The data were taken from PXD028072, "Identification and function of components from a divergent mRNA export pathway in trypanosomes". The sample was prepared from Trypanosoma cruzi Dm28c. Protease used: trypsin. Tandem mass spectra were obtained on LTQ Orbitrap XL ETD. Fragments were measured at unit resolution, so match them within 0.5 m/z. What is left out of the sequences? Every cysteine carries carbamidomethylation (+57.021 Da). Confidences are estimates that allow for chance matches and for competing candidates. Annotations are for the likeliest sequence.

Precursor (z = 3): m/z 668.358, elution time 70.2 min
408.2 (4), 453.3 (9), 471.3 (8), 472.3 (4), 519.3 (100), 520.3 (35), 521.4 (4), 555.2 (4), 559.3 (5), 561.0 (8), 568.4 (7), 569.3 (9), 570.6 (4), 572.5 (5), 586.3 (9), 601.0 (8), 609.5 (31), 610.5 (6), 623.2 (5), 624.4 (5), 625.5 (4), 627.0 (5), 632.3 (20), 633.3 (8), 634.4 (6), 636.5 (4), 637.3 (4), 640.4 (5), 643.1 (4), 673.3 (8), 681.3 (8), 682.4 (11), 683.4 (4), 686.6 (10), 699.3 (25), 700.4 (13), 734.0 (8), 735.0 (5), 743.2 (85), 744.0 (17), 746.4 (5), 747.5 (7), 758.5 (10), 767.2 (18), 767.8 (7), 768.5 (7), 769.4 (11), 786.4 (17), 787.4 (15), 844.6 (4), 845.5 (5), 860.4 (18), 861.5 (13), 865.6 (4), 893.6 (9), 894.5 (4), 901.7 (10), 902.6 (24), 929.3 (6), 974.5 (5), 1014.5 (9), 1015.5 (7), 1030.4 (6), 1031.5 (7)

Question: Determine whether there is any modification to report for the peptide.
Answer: Negative.

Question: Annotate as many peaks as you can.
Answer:
mz,ion
519.3,y4
632.3,y5 +L
746.4,y6 +N
860.4,y7 +N
561.0,y9++ +FI
609.5,y10++ +P
767.2,y13++ +DIS
471.3,b5
586.3,b6 +D
699.3,b7 +I
786.4,b8 +S
686.6,b13++
743.2,b14++ +L
453.3,b5-H2O
569.3,b6-NH3
681.3,b7-H2O
769.4,b8-NH3
520.3,y4 M+1
633.3,y5 M+1
700.4,b7 M+1
861.5,y7 M+1

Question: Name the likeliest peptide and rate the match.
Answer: SINGVDISPFINNLPFQK (confidence 99%)

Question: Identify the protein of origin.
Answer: Mitochondrial RNA binding complex 1 subunit (TCDM_03925, V5BHU4), residues 352 to 369.

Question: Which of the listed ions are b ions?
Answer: b5, b6, b7, b8, b13 and b14.